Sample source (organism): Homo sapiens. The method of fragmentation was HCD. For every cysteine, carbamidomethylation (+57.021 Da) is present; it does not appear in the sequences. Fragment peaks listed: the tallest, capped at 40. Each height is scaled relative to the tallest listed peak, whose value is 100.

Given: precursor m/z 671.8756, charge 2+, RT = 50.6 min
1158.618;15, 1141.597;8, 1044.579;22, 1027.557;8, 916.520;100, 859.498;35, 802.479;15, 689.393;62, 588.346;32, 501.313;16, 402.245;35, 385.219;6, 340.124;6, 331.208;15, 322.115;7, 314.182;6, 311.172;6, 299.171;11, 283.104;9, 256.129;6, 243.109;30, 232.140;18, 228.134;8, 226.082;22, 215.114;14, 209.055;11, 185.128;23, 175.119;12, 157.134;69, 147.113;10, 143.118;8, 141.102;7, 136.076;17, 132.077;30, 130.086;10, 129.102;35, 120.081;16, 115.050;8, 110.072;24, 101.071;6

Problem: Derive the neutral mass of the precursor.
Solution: In daltons, 1341.737, from (m/z − 1.00728) × 2.

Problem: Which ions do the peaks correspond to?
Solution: 232.140 -> y2 +RG, 331.208 -> y3 +V, 402.245 -> y4 +A, 501.313 -> y5 +V, 588.346 -> y6 +S, 689.393 -> y7 +T, 802.479 -> y8 +L, 859.498 -> y9 +G, 916.520 -> y10 +G, 1044.579 -> y11 +Q, 1158.618 -> y12 +N, 185.128 -> b2 +AI, 299.171 -> b3 +N, 215.114 -> y2-17, 314.182 -> y3-17, 385.219 -> y4-17, 1027.557 -> y11-17, 1141.597 -> y12-17, 157.134 -> a2, 115.050 -> int. GG, 228.134 -> int. IN, 243.109 -> int. NQ, 101.071 -> imm Q

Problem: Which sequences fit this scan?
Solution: AINQGGLTSVAVRG
How sure: near certain, 99%
Other candidates: n/a

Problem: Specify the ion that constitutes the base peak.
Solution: m/z 916.520, ion y10, the last 10 residues (GGLTSVAVRG), charge 1+.